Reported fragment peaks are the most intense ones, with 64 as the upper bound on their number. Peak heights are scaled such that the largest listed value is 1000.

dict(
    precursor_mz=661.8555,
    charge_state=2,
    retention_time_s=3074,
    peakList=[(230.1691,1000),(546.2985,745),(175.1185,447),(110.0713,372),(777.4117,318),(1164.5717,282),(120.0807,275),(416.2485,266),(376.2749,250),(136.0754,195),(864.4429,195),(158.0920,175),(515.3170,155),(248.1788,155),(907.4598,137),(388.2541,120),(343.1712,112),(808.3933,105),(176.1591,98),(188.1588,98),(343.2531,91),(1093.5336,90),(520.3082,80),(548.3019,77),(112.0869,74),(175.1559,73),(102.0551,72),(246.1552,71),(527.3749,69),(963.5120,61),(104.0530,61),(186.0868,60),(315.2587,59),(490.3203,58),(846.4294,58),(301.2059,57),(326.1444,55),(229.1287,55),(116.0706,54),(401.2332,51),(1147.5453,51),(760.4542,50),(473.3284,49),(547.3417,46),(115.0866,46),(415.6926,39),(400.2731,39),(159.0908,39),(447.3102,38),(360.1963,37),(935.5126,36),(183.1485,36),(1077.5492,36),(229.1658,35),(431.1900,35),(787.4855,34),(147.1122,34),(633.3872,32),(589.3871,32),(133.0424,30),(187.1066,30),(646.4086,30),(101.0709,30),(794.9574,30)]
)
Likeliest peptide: (tmt)-WVFDSVNAR, probability 0.99
Formula: C58[13C]4H92N15[15N]O16
Theoretical neutral mass: 1321.6982 Da
Precursor mass error: -1.3 ppm
Intensity explained: 60%
Backbone bonds with an ion: 7 of 8
Protein's organism: Homo sapiens
Termini: one end was not made by the enzyme
Stretches of unproven order: F3-D4
Peak annotations: 112.0869 (immonium R-NH3), 120.0807 (immonium F), 158.0920 (y1-NH3), 159.0908 (immonium W), 175.1185 (y1), 186.0868 (NA internal), 187.1066 (SV internal), 229.1287 (y2-NH3), 230.1691 (cleaved tag), 246.1552 (y2), 343.1712 (y3-NH3), 360.1963 (y3), 388.2541 (a1), 416.2485 (b1), 515.3170 (b2), 546.2985 (y5), 777.4117 (b4), 808.3933 (y7), 846.4294 (b5-H2O), 864.4429 (b5), 907.4598 (y8), 935.5126 (a6), 963.5120 (b6), 1077.5492 (b7)

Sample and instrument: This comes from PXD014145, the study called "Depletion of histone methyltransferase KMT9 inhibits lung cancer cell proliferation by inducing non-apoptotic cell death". This one is from Homo sapiens. The protease here was trypsin. Acquisition: HCD on Q Exactive.